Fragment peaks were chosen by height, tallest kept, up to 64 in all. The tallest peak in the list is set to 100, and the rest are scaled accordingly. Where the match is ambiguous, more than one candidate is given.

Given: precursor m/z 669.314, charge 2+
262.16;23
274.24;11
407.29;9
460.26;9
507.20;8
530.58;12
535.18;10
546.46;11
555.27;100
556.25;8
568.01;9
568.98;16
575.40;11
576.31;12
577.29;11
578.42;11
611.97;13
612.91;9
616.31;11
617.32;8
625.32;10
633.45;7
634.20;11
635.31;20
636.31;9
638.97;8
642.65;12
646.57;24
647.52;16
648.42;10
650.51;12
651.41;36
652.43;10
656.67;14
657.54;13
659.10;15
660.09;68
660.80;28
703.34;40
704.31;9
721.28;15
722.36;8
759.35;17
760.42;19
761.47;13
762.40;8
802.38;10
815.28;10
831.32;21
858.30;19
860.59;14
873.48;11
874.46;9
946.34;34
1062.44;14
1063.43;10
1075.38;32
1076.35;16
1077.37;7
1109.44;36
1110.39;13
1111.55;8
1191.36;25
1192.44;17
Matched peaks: 460.26 [y4]; 507.20 [b4]; 555.27 [y10^2]; 611.97 [y11^2]; 635.31 [b5]; 636.31 [b5 iso1]; 660.09 [precursor-H2O^2]; 703.34 [y7]; 704.31 [y7 iso1]; 721.28 [a7]; 831.32 [y8]; 946.34 [y9]; 1109.44 [y10]; 1110.39 [y10 iso1]; 1191.36 [b11]; 1192.44 [b11 iso1]
Putative peptide: DIYDQGGEEAIK [almost certain]
Modifications: none
Calculated mass: 1336.6147 Da
Matched intensity: 41%
Backbone bonds with an ion: 7 of 11
Residues the ladder does not order: G6-E8, E9-I11

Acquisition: organism=Magallana gigas. Sample details: material: gill mitochondria; extract: phosphoprotein-enriched mitochondrial proteins. The digestion used trypsin. Expect fragment mass errors of up to 0.5 m/z.